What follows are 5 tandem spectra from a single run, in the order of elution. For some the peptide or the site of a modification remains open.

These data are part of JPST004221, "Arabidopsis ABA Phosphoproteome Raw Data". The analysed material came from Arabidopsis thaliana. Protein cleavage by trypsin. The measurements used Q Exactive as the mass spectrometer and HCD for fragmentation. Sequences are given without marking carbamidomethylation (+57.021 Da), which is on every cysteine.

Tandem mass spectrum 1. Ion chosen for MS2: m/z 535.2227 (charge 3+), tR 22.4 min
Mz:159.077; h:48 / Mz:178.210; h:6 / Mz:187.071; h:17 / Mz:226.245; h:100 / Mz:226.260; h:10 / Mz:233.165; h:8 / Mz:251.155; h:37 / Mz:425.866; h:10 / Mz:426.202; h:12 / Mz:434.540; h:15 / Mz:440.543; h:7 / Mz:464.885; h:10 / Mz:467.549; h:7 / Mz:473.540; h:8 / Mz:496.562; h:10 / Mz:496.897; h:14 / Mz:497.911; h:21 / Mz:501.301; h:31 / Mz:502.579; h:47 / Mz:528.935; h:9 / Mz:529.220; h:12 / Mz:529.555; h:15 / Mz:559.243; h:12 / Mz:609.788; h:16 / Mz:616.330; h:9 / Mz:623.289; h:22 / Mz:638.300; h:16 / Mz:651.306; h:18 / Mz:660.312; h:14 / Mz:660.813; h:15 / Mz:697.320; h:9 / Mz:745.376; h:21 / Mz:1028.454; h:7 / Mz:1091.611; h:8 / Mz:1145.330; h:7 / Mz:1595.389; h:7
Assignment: DATS[Phospho]M[Oxidation]GTVEDPKEK 0.60; DATSM[Oxidation]GT[Phospho]VEDPKEK 0.30
Observed mass: 1602.646 Da
Assigned peaks for the leading candidate: 159.077 [a2]; 187.071 [b2]; 251.155 [y4++]; 501.301 [y4]; 529.220 [precursor-H2O+++]; 529.555 [precursor-H2O+++ isotope]; 609.788 [y11-H3PO4++]; 616.330 [y5]; 660.312 [y12-H3PO4++]; 660.813 [y12-H3PO4++ isotope]; 745.376 [y6]

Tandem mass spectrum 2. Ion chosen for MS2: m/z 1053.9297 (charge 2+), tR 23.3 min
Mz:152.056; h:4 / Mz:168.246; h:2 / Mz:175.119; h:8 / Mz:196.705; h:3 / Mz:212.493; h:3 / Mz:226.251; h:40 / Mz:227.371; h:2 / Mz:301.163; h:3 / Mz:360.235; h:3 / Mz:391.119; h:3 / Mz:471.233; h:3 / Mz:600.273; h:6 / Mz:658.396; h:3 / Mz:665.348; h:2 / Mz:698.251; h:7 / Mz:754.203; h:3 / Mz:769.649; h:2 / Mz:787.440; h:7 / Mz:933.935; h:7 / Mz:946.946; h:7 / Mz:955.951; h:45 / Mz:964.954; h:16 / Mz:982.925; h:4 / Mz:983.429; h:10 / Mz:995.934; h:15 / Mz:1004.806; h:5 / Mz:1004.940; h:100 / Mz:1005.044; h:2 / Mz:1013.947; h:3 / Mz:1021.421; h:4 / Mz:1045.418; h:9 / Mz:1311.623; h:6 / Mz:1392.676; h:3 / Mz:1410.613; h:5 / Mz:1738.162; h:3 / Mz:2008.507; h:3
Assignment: SGRTS[Phospho]EPNS[Phospho]EDEAAGVGKR 0.45; SGRT[Phospho]SEPNS[Phospho]EDEAAGVGKR 0.35; S[Phospho]GRTSEPNS[Phospho]EDEAAGVGKR 0.10
Observed mass: 2105.845 Da
Assigned peaks for the leading candidate: 175.119 [y1]; 301.163 [b3]; 360.235 [y3]; 471.233 [b5-H3PO4]; 600.273 [b6-H3PO4]; 658.396 [y7]; 698.251 [b6]; 787.440 [y8]; 1004.940 [precursor-H3PO4++]; 1045.418 [precursor-NH3++]; 1311.623 [y13-H3PO4]

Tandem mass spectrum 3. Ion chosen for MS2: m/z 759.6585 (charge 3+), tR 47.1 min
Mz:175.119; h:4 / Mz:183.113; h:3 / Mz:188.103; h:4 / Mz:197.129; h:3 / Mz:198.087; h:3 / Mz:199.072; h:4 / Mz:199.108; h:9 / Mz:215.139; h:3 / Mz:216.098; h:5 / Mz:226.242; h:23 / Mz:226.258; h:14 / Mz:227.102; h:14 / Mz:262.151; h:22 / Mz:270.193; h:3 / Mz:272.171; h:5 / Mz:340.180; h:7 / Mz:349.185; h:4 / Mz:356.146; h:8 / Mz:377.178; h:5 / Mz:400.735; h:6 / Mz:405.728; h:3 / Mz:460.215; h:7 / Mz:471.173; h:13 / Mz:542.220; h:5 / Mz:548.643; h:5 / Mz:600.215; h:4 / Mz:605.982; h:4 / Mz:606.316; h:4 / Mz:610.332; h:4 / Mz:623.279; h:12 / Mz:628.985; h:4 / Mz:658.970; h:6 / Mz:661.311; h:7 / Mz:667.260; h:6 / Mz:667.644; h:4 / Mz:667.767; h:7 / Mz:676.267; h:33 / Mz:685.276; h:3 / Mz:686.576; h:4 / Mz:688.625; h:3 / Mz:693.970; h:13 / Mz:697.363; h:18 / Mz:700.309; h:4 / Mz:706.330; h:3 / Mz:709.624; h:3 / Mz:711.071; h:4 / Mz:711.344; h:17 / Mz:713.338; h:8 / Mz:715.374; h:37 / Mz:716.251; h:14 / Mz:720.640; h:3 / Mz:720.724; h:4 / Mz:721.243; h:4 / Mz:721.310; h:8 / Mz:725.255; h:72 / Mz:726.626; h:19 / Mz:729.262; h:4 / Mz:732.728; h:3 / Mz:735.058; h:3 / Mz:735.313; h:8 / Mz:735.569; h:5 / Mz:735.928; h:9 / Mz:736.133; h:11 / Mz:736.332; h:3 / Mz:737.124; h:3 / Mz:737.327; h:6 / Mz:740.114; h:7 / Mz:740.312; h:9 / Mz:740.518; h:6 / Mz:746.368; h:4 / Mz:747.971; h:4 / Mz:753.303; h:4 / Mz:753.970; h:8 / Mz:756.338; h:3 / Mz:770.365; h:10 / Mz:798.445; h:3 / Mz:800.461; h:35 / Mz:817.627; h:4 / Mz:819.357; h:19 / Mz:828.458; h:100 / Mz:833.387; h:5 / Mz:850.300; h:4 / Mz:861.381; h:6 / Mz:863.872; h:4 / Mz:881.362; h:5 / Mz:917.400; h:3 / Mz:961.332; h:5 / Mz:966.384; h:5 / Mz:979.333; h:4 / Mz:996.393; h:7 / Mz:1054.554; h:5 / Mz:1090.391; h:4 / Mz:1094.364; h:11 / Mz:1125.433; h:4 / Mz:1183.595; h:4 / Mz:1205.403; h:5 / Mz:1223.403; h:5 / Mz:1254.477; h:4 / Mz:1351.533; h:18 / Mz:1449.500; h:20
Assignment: LRPSSSSIPEEDEEYT[Phospho]DSR 0.99
Mods: phosphorylation on T16
Elemental formula: C90H142N25O42P
Cleavages seen: 10 of 18
Observed mass: 2275.954 Da
Assigned peaks: 175.119 [y1]; 199.108 [int PE-CO]; 227.102 [int PE]; 262.151 [y2]; 270.193 [b2]; 349.185 [b7-H2O++]; 356.146 [int PEE]; 377.178 [y3]; 405.728 [b8-H2O++]; 460.215 [y4-H3PO4]; 471.173 [int PEED]; 600.215 [int PEEDE]; 610.332 [b6-H2O]; 623.279 [y5-H3PO4]; 676.267 [y11-H3PO4++]; 697.363 [b7-H2O]; 715.374 [b7]; 716.251 [y11-H2O++]; 725.255 [y11++]; 729.262 [int PEEDEE]; 800.461 [a8]; 828.458 [b8]; 850.300 [y6]; 881.362 [y7-H3PO4]; 961.332 [y7-H2O]; 979.333 [y7]; 996.393 [y8-H3PO4]; 1054.554 [b10]; 1094.364 [y8]; 1125.433 [y9-H3PO4]; 1183.595 [b11]; 1205.403 [y9-H2O]; 1223.403 [y9]; 1254.477 [y10-H3PO4]; 1351.533 [y11-H3PO4]; 1449.500 [y11]

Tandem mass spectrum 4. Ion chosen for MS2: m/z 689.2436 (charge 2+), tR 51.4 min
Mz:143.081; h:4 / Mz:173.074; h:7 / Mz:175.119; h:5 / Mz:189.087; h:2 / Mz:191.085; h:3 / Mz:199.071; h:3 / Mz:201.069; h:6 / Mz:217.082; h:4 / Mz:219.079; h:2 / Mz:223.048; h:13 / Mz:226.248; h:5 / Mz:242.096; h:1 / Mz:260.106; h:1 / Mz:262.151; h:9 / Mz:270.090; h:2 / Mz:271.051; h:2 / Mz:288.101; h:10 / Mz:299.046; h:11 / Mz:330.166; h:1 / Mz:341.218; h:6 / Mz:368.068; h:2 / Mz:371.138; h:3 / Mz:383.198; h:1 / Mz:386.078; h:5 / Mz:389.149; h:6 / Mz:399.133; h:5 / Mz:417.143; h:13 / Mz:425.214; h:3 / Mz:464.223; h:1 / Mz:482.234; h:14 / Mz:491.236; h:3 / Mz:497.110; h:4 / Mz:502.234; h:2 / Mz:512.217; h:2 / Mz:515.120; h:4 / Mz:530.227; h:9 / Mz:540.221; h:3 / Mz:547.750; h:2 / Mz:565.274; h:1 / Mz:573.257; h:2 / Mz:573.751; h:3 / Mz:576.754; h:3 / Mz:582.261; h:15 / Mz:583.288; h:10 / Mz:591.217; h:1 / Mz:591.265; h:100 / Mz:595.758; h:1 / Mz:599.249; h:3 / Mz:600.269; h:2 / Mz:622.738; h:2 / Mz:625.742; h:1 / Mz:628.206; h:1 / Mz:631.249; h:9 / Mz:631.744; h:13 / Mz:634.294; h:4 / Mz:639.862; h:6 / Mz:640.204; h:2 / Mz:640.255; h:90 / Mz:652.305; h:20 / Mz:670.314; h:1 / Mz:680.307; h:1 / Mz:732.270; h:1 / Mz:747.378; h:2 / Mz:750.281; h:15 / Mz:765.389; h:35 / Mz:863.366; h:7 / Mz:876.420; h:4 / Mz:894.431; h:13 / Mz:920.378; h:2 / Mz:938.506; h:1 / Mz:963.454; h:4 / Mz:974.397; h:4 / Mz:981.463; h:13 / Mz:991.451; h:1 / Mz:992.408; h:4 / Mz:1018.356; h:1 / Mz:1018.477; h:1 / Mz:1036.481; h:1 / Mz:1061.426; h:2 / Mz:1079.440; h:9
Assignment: S[Phospho]MSELS[Phospho]TGYSR 0.95
Mods: phosphorylation on S1 and phosphorylation on S6
Elemental formula: C49H82N14O26P2S
Cleavages seen: 9 of 10
Observed mass: 1376.473 Da
Assigned peaks: 175.119 [y1]; 189.087 [int SE-CO]; 191.085 [int MS-CO]; 199.071 [int SE-H2O]; 201.069 [b2-H3PO4]; 217.082 [int SE]; 219.079 [int MS]; 262.151 [y2]; 271.051 [a2]; 288.101 [b3-H3PO4]; 299.046 [b2]; 330.166 [int SEL]; 368.068 [b3-H2O]; 383.198 [y7-H3PO4++]; 386.078 [b3]; 417.143 [b4-H3PO4]; 425.214 [y3]; 464.223 [y4-H2O]; 482.234 [y4]; 491.236 [y9-H3PO4++]; 497.110 [b4-H2O]; 515.120 [b4]; 530.227 [b5-H3PO4]; 540.221 [y9++]; 565.274 [y5-H2O]; 583.288 [y5]; 628.206 [b5]; 640.255 [precursor-H3PO4++]; 652.305 [y6-H3PO4]; 732.270 [y6-H2O]; 750.281 [y6]; 765.389 [y7-H3PO4]; 863.366 [y7]; 894.431 [y8-H3PO4]; 974.397 [y8-H2O]; 981.463 [y9-H3PO4]; 992.408 [y8]; 1018.356 [b9-H3PO4]; 1061.426 [y9-H2O]; 1079.440 [y9]

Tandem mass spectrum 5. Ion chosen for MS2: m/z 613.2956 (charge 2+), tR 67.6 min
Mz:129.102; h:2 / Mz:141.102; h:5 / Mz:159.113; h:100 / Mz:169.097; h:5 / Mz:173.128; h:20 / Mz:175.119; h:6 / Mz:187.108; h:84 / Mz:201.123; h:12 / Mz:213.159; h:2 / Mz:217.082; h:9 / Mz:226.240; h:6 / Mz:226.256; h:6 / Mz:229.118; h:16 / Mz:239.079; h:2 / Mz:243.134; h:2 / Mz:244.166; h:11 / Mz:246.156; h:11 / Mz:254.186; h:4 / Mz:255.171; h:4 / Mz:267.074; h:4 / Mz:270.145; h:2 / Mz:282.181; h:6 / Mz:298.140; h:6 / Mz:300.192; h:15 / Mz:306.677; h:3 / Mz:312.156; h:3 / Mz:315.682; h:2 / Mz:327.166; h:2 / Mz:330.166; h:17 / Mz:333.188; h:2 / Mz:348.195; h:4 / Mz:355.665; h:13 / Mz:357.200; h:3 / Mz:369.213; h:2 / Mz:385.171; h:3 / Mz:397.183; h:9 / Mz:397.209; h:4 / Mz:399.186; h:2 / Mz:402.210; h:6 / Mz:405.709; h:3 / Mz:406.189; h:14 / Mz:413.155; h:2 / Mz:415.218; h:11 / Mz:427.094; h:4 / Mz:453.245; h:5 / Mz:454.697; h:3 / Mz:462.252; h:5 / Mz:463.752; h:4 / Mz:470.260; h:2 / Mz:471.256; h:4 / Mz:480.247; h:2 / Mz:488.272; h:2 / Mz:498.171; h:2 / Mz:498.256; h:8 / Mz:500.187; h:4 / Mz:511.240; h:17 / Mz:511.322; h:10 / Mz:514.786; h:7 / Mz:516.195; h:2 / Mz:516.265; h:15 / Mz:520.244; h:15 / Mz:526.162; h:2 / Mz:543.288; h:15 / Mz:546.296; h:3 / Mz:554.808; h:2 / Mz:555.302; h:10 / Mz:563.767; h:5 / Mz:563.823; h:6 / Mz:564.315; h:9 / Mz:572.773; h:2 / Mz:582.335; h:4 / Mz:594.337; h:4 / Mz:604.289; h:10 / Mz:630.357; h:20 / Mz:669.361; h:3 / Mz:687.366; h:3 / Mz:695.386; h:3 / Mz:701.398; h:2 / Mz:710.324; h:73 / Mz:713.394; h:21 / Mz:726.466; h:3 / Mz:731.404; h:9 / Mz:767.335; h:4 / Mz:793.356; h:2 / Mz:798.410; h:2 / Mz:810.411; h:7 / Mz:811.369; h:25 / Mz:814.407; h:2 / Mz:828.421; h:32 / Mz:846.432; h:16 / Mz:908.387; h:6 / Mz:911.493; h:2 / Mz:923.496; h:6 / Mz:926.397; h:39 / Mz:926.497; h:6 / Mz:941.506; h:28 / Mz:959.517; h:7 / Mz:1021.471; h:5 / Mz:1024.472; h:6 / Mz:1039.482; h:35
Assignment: SVLDTPLS[Phospho]SAR 0.65; SVLDTPLSS[Phospho]AR 0.35
Observed mass: 1224.577 Da
Assigned peaks for the leading candidate: 159.113 [a2]; 169.097 [b2-H2O]; 175.119 [y1]; 187.108 [b2]; 201.123 [int LD-CO]; 213.159 [int VL]; 217.082 [int DT]; 229.118 [int LD]; 246.156 [y2]; 282.181 [b3-H2O]; 300.192 [b3]; 306.677 [y6-H3PO4++]; 312.156 [int LDT-H2O]; 330.166 [int LDT]; 333.188 [y3]; 355.665 [y6++]; 357.200 [y7-H3PO4++]; 397.183 [y7-H2O++]; 397.209 [b4-H2O]; 402.210 [y4-H3PO4]; 406.189 [y7++]; 415.218 [b4]; 454.697 [y8-H2O++]; 471.256 [y9-H3PO4++]; 488.272 [a5]; 498.256 [b5-H2O]; 500.187 [y4]; 511.240 [y9-H2O++]; 516.265 [b5]; 520.244 [y9++]; 604.289 [precursor-H2O++]; 710.324 [y6]; 713.394 [y7-H3PO4]; 793.356 [y7-H2O]; 811.369 [y7]; 828.421 [y8-H3PO4]; 908.387 [y8-H2O]; 926.397 [y8]; 941.506 [y9-H3PO4]; 1021.471 [y9-H2O]; 1039.482 [y9]